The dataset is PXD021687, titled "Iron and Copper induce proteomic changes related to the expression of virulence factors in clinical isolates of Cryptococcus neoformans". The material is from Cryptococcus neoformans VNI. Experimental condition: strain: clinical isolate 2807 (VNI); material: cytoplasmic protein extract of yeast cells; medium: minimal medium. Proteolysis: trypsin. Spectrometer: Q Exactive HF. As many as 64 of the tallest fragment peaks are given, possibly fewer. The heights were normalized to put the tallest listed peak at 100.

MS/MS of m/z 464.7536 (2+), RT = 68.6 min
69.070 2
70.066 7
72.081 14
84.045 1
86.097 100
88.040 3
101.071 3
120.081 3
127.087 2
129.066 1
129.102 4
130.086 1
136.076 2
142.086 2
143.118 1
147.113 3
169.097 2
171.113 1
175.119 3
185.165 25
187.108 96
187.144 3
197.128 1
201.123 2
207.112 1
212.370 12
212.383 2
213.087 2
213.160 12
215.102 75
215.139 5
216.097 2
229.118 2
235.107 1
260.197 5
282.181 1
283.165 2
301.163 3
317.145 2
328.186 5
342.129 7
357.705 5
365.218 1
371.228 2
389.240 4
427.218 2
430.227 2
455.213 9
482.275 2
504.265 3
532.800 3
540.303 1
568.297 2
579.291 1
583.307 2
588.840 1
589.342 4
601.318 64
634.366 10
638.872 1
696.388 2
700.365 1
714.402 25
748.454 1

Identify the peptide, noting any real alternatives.
DVLPDELK, 99%

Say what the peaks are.
70.066 imm. P; 72.081 imm. V; 84.045 imm. E-H2O; 86.097 imm. L/I; 88.040 a1; 129.102 y1-H2O; 130.086 y1-NH3; 147.113 y1; 185.165 VL-CO internal; 187.108 a2; 213.087 PD internal; 213.160 VL internal; 215.102 b2; 260.197 y2; 301.163 y5^2+; 328.186 b3; 342.129 PDE internal; 357.705 y6^2+; 371.228 y3-H2O; 389.240 y3; 455.213 LPDE internal; 504.265 y4; 583.307 y5-H2O; 601.318 y5; 696.388 y6-H2O; 714.402 y6

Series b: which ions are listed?
b2 and b3.

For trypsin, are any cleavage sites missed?
Missed cleavages: none.